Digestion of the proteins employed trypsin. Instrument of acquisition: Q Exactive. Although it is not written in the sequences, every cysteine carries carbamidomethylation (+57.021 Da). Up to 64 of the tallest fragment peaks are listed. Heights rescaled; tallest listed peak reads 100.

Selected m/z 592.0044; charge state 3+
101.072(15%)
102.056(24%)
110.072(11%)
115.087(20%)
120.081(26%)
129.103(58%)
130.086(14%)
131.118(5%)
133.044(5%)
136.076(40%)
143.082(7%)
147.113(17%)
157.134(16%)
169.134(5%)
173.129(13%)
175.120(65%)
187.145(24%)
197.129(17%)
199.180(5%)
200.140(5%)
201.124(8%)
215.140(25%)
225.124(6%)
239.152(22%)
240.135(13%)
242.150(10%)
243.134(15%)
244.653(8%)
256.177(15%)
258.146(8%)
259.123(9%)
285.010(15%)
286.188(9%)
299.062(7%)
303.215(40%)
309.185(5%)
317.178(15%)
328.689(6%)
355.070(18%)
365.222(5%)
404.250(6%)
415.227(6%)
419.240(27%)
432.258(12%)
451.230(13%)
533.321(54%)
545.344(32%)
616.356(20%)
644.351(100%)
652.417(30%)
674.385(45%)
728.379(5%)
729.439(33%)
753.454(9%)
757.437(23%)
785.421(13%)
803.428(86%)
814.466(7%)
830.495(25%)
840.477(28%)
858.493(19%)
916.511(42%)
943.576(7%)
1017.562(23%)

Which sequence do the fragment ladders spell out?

The precursor m/z of 592.0044 at charge 3+ translates to a neutral mass of 1772.991 Da.

y ladder as read from the C-terminus, with water plus a proton (19.018) as the base:
y1 175.120: +156.102 = R
y2 303.215: +128.095 = K
y3 432.258: +129.043 = E
y4 545.344: +113.086 = L/I
y5 674.385: +129.041 = E
y6 803.428: +129.043 = E
y7 916.511: +113.083 = L/I
y8 1017.562: +101.051 = T
Step from the last y ion to MH+: 756.44 = residues not identified by this step

b fragments, read from the N-terminus, starting with one proton (1.007):
b2 256.177: +255.170 = a gap, perhaps R + V
b3 419.240: +163.063 = Y
b5 644.351: +225.111 = a gap, perhaps P + Q
b6 757.437: +113.086 = L/I
b7 858.493: +101.056 = T

So far the sequence reads [gap 255.170]Y[gap 225.111]LTLEELEKR, with masses in place of the unread parts. Leu and Ile weigh the same, so both are written L.

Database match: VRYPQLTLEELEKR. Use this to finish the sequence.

255.170 = VR (calculated 255.170)
225.111 = PQ (calculated 225.111)
The whole peptide comes to 1772.978 Da, against 1772.991 measured.

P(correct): 99%
Fragment ions:
| m/z | ion |
|---|---|
| 101.07 | imm. Q |
| 102.06 | imm. E |
| 136.08 | imm. Y |
| 175.12 | y1+ |
| 187.15 | int LT-CO |
| 197.13 | int LT-H2O |
| 215.14 | int LT |
| 225.12 | int LE-H2O |
| 239.15 | b2-NH3+ |
| 240.14 | int EK-H2O |
| 242.15 | int QL |
| 243.13 | int LE |
| 256.18 | b2+ |
| 258.15 | int EK |
| 286.19 | y2-NH3+ |
| 303.22 | y2+ |
| 328.69 | y5-H2O++ |
| 415.23 | y3-NH3+ |
| 419.24 | b3+ |
| 432.26 | y3+ |
| 545.34 | y4+ |
| 616.36 | a5+ |
| 644.35 | b5+ |
| 674.39 | y5+ |
| 729.44 | a6+ |
| 757.44 | b6+ |
| 785.42 | y6-H2O+ |
| 803.43 | y6+ |
| 830.50 | a7+ |
| 840.48 | b7-H2O+ |
| 858.49 | b7+ |
| 916.51 | y7+ |
| 1017.56 | y8+ |